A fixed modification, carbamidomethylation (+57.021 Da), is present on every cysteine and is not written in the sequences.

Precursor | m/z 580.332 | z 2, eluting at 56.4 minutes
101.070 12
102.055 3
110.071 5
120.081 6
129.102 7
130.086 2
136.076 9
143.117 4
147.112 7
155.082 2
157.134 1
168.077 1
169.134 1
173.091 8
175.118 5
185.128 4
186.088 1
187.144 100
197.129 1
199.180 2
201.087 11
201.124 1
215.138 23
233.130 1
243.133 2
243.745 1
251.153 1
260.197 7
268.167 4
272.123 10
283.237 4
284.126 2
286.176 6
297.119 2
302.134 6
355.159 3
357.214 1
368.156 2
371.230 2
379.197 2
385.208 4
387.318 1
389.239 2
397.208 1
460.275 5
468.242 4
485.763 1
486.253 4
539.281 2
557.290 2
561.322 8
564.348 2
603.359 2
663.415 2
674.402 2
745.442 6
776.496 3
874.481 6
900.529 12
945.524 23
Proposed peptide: TIAEALTAEIK (secure, 99%)
PTMs: none | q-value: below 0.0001 | Precursor neutral mass: 1158.649 Da
Identified fragments: 102.055: imm(E), 129.102: y1-H2O, 130.086: y1-NH3, 147.112: y1, 155.082: internal TA-H2O, 157.134: internal IA-CO, 173.091: internal TA, 185.128: internal IA, 187.144: a2, 197.129: b2-H2O, 201.087: internal AE, 215.138: b2, 243.133: internal EI, 260.197: y2, 268.167: b3-H2O, 272.123: internal AEA, 286.176: b3, 302.134: internal TAE, 357.214: internal ALTA, 371.230: y3-H2O, 385.208: internal IAEA, 389.239: y3, 397.208: b4-H2O, 460.275: y4, 468.242: b5-H2O, 486.253: b5, 561.322: y5, 674.402: y6, 745.442: y7, 874.481: y8, 945.524: y9

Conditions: Conditions of this sample: material: cell pellet. enzyme=trypsin. Instrument = Q Exactive.